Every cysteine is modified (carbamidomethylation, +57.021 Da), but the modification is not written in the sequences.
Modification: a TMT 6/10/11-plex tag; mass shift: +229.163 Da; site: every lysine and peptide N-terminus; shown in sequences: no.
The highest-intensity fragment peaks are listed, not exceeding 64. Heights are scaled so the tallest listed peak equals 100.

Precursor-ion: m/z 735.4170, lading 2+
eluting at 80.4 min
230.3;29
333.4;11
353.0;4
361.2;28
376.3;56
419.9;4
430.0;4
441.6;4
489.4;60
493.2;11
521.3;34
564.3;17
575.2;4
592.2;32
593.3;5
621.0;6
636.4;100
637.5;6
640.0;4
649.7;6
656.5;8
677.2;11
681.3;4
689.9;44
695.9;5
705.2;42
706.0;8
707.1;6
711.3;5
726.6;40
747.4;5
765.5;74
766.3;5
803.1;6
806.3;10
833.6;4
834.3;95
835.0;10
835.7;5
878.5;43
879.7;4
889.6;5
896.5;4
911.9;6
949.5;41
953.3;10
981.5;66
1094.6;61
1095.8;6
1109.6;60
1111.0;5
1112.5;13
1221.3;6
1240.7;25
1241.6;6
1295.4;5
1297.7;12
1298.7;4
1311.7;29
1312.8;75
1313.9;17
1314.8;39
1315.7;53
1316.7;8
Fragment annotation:
376.3  y_1 +K
489.4  y_2 +L
636.4  y_3 +F
765.5  y_4 +E
878.5  y_5 +L
949.5  y_6 +A
1109.6  y_7 +C
361.2  b_1 +M
521.3  b_2 +C
592.2  b_3 +A
705.2  b_4 +L
834.3  b_5 +E
981.5  b_6 +F
1094.6  b_7 +L
747.4  y_4-H2O
493.2  a_2
564.3  a_3
806.3  a_5
726.6  precursor-H2O++
593.3  b_3 M+1
637.5  y_3 M+1
766.3  y_4 M+1
Ranking: {"MCALEFLK": 0.99}
PTMs: only the fixed ones
Elemental formula: C61[13C]8H114N12[15N]2O16S2
Monoisotopic mass: 1468.8188 Da
Error: +0.5 ppm
Matched intensity: 63%
Bond coverage: 7 of 7
Source protein: Protein SLFN14 (Slfn14, V9GXG1)
Residues: 174-181
Protein's organism: Mus musculus
Observed mass: 1468.819 Da

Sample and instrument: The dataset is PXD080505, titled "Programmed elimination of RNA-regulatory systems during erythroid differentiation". Species in the dataset: Homo sapiens and Mus musculus. Experimental condition: material: sorted blood reticulocytes; method: TMT multiplexed, SPS-MS3 with FAIMS; fraction: BPRP fraction 06. Digestion enzyme: trypsin. Fragmentation | CID. Expect fragment mass errors of up to 0.5 m/z.